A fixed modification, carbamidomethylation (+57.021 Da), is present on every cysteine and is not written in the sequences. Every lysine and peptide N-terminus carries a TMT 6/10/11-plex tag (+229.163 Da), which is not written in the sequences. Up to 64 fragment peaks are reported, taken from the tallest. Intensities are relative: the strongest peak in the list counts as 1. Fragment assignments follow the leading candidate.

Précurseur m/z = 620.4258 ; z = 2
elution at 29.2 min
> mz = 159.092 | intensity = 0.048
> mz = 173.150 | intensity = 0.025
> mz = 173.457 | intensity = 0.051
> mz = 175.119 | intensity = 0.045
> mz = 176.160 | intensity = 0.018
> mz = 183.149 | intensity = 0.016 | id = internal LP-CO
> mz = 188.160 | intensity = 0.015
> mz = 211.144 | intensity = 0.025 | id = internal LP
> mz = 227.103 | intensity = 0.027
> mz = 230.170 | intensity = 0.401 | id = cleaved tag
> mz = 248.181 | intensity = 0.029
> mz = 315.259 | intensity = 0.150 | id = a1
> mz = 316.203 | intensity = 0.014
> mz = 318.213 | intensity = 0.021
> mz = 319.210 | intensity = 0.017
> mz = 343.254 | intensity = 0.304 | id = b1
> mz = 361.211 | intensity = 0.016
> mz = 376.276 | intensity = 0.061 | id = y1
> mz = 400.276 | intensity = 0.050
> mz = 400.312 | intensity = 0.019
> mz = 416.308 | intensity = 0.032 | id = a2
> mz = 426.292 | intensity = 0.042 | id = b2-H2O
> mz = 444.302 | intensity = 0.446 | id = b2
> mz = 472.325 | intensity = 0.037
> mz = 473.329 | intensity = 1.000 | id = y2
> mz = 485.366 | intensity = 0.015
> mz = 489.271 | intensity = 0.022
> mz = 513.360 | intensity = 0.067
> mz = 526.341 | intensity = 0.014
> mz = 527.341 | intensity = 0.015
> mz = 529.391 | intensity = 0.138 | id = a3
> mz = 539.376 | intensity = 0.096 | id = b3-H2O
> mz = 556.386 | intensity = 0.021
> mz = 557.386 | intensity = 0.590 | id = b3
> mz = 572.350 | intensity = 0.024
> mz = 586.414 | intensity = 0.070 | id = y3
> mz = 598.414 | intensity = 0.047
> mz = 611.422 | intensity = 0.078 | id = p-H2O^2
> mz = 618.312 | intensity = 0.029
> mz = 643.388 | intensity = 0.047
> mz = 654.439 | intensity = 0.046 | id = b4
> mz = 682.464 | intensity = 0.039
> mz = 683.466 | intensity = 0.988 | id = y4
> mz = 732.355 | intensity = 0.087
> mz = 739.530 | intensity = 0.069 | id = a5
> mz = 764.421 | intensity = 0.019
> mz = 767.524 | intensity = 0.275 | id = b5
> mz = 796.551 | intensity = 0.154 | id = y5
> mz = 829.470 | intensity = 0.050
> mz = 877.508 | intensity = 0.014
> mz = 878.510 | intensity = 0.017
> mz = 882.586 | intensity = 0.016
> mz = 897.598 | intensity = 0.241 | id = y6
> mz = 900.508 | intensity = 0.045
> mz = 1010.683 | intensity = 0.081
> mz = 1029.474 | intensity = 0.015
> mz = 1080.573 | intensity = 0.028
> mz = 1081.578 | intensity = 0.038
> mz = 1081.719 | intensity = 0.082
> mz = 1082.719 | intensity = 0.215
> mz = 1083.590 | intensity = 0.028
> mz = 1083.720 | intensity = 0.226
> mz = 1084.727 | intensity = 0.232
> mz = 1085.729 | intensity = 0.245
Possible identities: {"LTLPLPK": "fairly confident, 95%"}
Modifications: only the fixed ones | Formula: C54[13C]8H108N10[15N]2O13 | Calculated mass: 1238.8368 Da | Error: +0.2 ppm | Share of listed intensity explained: 70% | Cleavages seen: 6 of 6

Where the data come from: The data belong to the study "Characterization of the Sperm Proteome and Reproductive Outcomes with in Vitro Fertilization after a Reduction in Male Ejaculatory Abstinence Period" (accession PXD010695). Sample source (organism): Homo sapiens. Experimental condition: material: sperm from semen; clinical group: normal. Digested with trypsin. Acquired on Orbitrap Fusion with HCD.